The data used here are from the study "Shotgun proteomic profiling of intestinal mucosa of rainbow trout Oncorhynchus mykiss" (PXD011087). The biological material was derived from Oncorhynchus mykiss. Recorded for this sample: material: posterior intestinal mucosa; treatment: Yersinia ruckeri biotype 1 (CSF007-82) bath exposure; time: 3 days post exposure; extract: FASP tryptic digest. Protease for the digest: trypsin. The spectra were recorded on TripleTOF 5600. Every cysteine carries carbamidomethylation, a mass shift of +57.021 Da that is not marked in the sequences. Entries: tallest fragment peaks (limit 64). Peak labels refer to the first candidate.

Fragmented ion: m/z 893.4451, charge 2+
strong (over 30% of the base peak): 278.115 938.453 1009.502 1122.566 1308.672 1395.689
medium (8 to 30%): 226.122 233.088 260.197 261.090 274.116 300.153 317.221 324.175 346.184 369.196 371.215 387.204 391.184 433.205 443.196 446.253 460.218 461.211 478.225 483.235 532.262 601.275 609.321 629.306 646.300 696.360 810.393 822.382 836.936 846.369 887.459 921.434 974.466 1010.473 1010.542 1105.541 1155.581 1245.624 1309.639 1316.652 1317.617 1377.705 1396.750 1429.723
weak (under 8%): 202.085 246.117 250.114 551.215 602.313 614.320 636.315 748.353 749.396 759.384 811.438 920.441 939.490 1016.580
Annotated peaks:
- y2, 260.197
- y3, 317.221
- y4, 446.253
- y5, 609.321
- y6, 696.360
- y7, 810.393
- y8, 938.453
- y9, 1009.502
- y10, 1122.566
- y11, 1308.672
- y12, 1395.689
- b2, 278.115
- b4, 478.225
- y8-H2O, 920.441
- y8-NH3, 921.434
- y10-NH3, 1105.541
- y12-H2O, 1377.705
- b2-NH3, 261.090
- b4-H2O, 460.218
- b4-NH3, 461.211
- b5-H2O, 646.300
- b6-H2O, 759.384
- a2, 250.114
- internal-EGL, 300.153
- internal-LSW, 387.204
Candidate: YNLSWLAQNSYEGLK (prob. 99%)
Mods: none; Error: +1.3 ppm; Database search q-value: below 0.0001; Residues the ladder does not order: Y1-N2, L14-K15